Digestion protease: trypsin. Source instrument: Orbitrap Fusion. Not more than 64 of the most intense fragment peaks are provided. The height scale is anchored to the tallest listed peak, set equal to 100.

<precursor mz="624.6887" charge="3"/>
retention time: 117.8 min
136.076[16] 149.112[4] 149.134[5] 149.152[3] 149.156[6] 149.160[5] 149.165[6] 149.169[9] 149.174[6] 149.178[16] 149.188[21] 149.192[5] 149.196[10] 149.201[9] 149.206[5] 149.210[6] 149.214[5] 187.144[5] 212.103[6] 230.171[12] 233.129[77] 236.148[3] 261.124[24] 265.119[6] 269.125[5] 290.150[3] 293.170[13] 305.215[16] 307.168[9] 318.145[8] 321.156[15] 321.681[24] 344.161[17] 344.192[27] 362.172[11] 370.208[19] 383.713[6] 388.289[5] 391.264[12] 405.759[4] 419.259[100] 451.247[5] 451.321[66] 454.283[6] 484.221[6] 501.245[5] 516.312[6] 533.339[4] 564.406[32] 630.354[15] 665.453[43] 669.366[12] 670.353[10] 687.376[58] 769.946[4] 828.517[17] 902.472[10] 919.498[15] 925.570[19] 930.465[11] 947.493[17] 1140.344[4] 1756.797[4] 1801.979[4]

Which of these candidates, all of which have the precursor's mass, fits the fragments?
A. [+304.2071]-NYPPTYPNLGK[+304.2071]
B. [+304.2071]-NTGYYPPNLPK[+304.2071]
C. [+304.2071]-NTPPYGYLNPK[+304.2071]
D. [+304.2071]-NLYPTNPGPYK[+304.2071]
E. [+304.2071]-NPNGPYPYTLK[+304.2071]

It is E, [+304.2071]-NPNGPYPYTLK[+304.2071]. Number of matched b and y ions: 2 for A, 2 for B, 2 for C, 2 for D and 10 for E.

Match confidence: 99%
What each peak is: {"Y immonium": 136.076, "int PN": 212.103, "int PY-CO": 233.129, "int PY": 261.124, "int YT": 265.119, "int PNG": 269.125, "intact tag": 305.215, "int GPY": 318.145, "int PYT-H2O": 344.161, "int PYT": 362.172, "a1": 391.264, "y4-H2O(2+)": 405.759, "b1": 419.259, "y1": 451.321, "y5-H2O(2+)": 454.283, "b2": 516.312, "y2": 564.406, "b3": 630.354, "y3": 665.453, "b4-H2O": 669.366, "b4-NH3": 670.353, "b4": 687.376, "y4": 828.517, "a6": 919.498, "y5": 925.570, "b6-NH3": 930.465, "b6": 947.493}